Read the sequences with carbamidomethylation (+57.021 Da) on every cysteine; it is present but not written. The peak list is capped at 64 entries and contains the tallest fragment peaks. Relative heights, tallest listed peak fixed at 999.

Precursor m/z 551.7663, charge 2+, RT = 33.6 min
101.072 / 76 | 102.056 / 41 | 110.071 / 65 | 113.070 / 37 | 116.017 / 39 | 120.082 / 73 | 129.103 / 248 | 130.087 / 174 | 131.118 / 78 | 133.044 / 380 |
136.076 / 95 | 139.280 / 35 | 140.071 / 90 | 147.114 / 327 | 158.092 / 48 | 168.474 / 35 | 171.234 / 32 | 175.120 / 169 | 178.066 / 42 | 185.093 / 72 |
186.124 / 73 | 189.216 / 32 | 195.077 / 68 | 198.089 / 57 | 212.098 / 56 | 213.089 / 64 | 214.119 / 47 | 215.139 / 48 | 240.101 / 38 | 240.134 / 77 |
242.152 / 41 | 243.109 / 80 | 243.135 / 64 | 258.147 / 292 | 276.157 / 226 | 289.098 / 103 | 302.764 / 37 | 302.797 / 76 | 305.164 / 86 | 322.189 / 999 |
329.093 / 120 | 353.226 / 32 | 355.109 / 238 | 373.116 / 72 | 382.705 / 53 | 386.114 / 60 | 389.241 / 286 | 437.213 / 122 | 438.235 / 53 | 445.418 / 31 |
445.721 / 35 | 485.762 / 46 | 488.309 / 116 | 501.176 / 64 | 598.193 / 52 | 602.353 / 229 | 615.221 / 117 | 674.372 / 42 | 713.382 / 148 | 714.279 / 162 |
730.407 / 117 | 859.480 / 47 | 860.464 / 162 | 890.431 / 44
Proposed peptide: [Gln->pyro-Glu]-QTCQNVLEK, probability 99%
Modified residues: cyclisation to pyroglutamate on the N-terminus | Chemical formula: C45H75N13O17S | Calculated mass: 1101.5125 Da | Matched intensity: 58% | Cleavages seen: 7 of 8 | Source protein: Unconventional myosin-Va (Myo5a, Q9QYF3)
Peaks accounted for: 101.072 imm(Q), 102.056 imm(E), 129.103 y_1-H2O, 130.087 y_1-NH3, 133.044 imm(C(cam)), 147.114 y_1, 185.093 a_2, 186.124 internal-NV-CO, 195.077 b_2-H2O, 213.089 b_2, 214.119 internal-NV, 215.139 internal-LE-CO, 243.109 internal-QN, 243.135 internal-LE, 258.147 y_2-H2O, 276.157 y_2, 289.098 internal-CQ, 355.109 b_3-H2O, 373.116 b_3, 389.241 y_3, 437.213 y_7-NH3++, 445.721 y_7++, 488.309 y_4, 501.176 b_4, 598.193 b_5-NH3, 602.353 y_5, 615.221 b_5, 713.382 y_6-NH3, 714.279 b_6, 730.407 y_6, 890.431 y_7

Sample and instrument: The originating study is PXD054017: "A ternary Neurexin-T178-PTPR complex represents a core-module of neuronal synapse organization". The study covers Mus musculus and Rattus norvegicus. Enzyme used for proteolysis: trypsin. Which fragmentation method? HCD.